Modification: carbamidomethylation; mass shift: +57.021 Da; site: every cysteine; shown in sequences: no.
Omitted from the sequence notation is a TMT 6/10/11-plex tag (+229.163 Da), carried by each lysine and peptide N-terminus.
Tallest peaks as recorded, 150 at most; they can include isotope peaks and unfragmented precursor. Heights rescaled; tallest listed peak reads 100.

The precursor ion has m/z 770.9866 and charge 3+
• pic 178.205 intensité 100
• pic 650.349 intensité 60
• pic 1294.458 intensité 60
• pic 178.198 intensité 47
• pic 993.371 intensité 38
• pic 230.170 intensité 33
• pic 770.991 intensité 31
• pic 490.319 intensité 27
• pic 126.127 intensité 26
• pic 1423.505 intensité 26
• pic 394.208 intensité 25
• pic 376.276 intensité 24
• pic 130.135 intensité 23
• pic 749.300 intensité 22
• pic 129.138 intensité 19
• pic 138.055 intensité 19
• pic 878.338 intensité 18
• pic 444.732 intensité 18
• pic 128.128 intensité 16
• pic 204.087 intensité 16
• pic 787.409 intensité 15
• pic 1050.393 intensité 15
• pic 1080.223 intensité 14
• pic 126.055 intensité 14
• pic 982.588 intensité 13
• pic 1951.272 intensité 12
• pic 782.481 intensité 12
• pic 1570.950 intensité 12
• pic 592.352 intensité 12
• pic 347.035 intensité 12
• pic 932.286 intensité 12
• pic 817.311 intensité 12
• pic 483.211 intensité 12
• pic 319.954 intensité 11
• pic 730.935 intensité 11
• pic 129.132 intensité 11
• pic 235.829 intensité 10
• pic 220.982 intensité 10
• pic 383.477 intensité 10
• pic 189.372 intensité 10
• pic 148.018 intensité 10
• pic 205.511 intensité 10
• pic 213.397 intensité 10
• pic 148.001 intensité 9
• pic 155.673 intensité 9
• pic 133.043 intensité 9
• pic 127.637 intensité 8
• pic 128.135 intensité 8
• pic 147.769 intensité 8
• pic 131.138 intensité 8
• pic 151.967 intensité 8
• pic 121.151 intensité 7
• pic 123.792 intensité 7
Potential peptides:
- EDDCEN(+0.98)GEDETHCNK | 0.99
PTMs: deamidation on N6
Elemental formula: C84[13C]8H141N23[15N]2O40S2
Explained intensity: 53%
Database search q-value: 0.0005
Neutral mass: 2309.938 Da
Peak annotations: 126.127 (reporter), 128.128 (reporter), 128.135 (reporter), 129.132 (reporter), 129.138 (reporter), 130.135 (reporter), 131.138 (reporter), 133.043 (Imm-C(cam)), 230.170 (whole tag), 376.276 (y1), 394.208 (y4^2), 444.732 (y5^2), 490.319 (y2), 650.349 (y3), 749.300 (b4), 770.991 (prec^3), 787.409 (y4), 878.338 (b5), 993.371 (b6), 1050.393 (b7), 1294.458 (b9), 1423.505 (b10)

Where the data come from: The sample analysed here came from Mus musculus. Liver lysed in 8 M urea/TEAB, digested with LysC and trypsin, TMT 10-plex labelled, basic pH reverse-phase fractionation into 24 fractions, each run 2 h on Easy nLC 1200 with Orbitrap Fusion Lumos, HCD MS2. Experimental condition: run type: fraction series; material: liver; genotype: Hlcs floxed; time: 24 h fasted; tmt mix: eGFP-injected control and iCre-injected Hlcs liver knockout; fraction: 12. Protein digestion was performed with trypsin. Data were collected with HCD fragmentation on Orbitrap Fusion Lumos.